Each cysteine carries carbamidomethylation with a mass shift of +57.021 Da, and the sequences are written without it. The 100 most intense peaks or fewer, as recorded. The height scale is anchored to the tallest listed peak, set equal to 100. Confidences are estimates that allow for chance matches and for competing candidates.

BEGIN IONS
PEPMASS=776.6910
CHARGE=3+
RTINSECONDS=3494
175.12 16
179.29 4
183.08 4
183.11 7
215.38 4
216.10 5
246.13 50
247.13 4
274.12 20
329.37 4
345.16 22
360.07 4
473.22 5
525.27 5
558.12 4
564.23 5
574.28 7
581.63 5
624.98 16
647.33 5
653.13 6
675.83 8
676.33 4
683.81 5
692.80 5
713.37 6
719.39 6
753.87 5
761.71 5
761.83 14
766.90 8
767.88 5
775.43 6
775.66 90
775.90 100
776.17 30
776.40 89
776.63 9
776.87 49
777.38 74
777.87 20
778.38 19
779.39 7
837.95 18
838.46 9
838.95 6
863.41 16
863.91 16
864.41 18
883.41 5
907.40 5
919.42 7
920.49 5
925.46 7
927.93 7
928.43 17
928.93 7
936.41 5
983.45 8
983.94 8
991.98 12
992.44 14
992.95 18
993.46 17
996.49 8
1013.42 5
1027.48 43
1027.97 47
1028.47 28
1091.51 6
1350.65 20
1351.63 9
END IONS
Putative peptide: CLAQECSKPQEAFGFEQAAR isolated at M+1 90%
Mods: only the fixed ones | Elemental formula: C98H151N29O33S2 | Protein: Lysine-specific demethylase 5B (KDM5B, Q9UGL1) | Location: 356-375
Interpreted peaks:
175.12,y1+
246.13,a2+
247.13,a2+ 13C
274.12,b2+
345.16,b3+
473.22,b4+
675.83,y12++
676.33,y12++ 13C
692.80,b12-H2O++
863.41,y15++
863.91,y15++ 13C
864.41,y15++ 13C2
919.42,y16-NH3++
925.46,y8+
927.93,y16++
928.43,y16++ 13C
928.93,y16++ 13C2
983.45,y17-NH3++
996.49,y9+
1027.48,y18++
1027.97,y18++ 13C
1028.47,y18++ 13C2
1350.65,y12+

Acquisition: The sample was sourced from Homo sapiens. Sample details: strain: U2OS; treatment: untreated; time: 0 h; extract: His10-SUMO-2 conjugate purification (denaturing). The peptides result from digestion with trypsin. Spectra were acquired by HCD fragmentation.